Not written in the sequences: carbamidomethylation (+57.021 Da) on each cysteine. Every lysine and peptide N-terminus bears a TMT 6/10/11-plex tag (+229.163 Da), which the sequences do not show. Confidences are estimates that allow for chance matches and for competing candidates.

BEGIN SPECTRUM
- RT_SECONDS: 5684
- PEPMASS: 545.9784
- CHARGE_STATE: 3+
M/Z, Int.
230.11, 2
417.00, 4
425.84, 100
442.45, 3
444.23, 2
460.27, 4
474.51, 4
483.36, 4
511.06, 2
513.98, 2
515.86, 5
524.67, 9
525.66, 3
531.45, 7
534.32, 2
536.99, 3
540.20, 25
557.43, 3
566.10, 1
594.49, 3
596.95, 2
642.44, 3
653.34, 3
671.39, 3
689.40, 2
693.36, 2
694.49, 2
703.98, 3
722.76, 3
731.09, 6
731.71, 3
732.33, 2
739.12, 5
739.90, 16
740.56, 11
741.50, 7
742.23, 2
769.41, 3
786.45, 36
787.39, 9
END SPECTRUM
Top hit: TILNN[Deamidated]GKTCR
Assignment confidence: very high, 99%
Modified residues: deamidation on N5
Molecular formula: C63[13C]8H124N18[15N]2O21S
Calculated monoisotopic mass: 1634.9180 Da
Cleavages seen: 4 of 9
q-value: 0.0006
Protein match: Carbonic anhydrase 3 (Ca3, P14141)
Organism: Rattus norvegicus
Observed mass: 1634.913 Da
Identified fragments:
* 425.84 = y5++
* 483.36 = y6++
* 557.43 = b3
* 596.95 = y8++
* 671.39 = b4
* 786.45 = b5
* 787.39 = b5 13C

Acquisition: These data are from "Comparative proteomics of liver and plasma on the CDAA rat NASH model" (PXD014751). In terms of species, the sample is from Rattus norvegicus. Liver homogenised, or plasma depleted of six abundant proteins; SDS denaturation, TCEP/iodoacetamide, acetone precipitation, trypsin/LysC digest, TMT labelling, high-pH reversed-phase fractionation into 8 fractions; nanoLC C18 75 cm, Orbitrap Fusion Lumos SPS-MS3. Conditions of this sample: strain: Han Wistar (RjHan:WI); time: 12 weeks on diet; diet: CDAA and CSAA animals mixed in one TMT plex. The digestion used trypsin. Instrument: Orbitrap Fusion Lumos (fragmentation by CID). The fragment scans are low resolution (about ±0.5 m/z).